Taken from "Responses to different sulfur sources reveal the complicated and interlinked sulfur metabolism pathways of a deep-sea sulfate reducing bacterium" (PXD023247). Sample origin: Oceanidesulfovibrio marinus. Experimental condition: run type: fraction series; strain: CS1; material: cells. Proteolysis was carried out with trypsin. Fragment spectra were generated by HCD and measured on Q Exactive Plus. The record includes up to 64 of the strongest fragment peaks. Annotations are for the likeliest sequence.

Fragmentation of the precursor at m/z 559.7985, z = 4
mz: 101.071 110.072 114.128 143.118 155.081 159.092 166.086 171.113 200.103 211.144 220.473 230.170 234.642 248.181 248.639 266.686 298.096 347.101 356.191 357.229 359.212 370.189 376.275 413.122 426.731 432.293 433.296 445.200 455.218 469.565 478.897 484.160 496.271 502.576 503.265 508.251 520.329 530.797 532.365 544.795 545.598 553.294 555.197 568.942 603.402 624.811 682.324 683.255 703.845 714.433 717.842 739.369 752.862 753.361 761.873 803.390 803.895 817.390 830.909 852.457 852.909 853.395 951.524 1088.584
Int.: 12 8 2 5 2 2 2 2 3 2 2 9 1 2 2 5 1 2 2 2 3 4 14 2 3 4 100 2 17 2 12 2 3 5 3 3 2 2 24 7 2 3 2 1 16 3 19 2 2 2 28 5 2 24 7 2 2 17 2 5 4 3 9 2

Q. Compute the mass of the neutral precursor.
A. Applying (m/z − 1.00728) × 4 yields 2235.165 Da.

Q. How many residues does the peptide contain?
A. The peptide is 16 residues long.

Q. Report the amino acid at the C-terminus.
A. Lysine [K].

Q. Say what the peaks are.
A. 376.275 is y1; 433.296 is y2; 532.365 is y3; 266.686 is y3++; 603.402 is y4; 359.212 is b1; 496.271 is b2; 248.639 is b2++; 553.294 is b3; 739.369 is b4; 370.189 is b4++; 852.457 is b5; 426.731 is b5++; 951.524 is b6; 1088.584 is b7; 544.795 is b7++; 624.811 is b8++; 682.324 is b9++; 455.218 is b9+++; 717.842 is b10++; 478.897 is b10+++; 753.361 is b11++; 502.576 is b11+++; 817.390 is b12++; 852.909 is b13++; 568.942 is b13+++; 714.433 is y5-NH3; 143.118 is internal AV-CO; 171.113 is internal AV; 200.103 is internal AQ; 298.096 is internal HC(+57.02); 347.101 is internal C(+57.02)DA; 356.191 is internal QAVG; 413.122 is internal HC(+57.02)D; 484.160 is internal HC(+57.02)DA; 101.071 is Imm-Q; 110.072 is Imm-H; 159.092 is Imm-W; 230.170 is intact tag

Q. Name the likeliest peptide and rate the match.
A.
1) (+229.16)-EHGWLVHC(+57.02)DAAQAVGK(+229.16) | confident

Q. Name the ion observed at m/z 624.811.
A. m/z 624.811 is due to b8++, that is, the first 8 residues (EHGWLVHC), charge 2+.